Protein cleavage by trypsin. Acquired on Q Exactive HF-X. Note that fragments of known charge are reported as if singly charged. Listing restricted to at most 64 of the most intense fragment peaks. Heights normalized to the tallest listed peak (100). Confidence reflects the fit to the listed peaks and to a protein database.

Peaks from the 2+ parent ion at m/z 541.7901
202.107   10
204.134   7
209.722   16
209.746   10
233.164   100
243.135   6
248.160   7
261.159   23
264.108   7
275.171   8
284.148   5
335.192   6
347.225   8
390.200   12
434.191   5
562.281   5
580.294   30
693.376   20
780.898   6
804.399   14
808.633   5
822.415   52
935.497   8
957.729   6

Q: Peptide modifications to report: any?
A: Nope.

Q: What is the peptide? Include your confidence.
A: FIELGTSSTK, almost certain

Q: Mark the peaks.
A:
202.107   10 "n/a"
204.134   7 "n/a"
209.722   16 "n/a"
209.746   10 "n/a"
233.164   100 "a2"
243.135   6 "IE internal"
248.160   7 "y2"
261.159   23 "b2"
264.108   7 "n/a"
275.171   8 "n/a"
284.148   5 "n/a"
335.192   6 "y3"
347.225   8 "n/a"
390.200   12 "b3"
434.191   5 "n/a"
562.281   5 "y6-H2O"
580.294   30 "y6"
693.376   20 "y7"
780.898   6 "n/a"
804.399   14 "y8-H2O"
808.633   5 "n/a"
822.415   52 "y8"
935.497   8 "y9"
957.729   6 "n/a"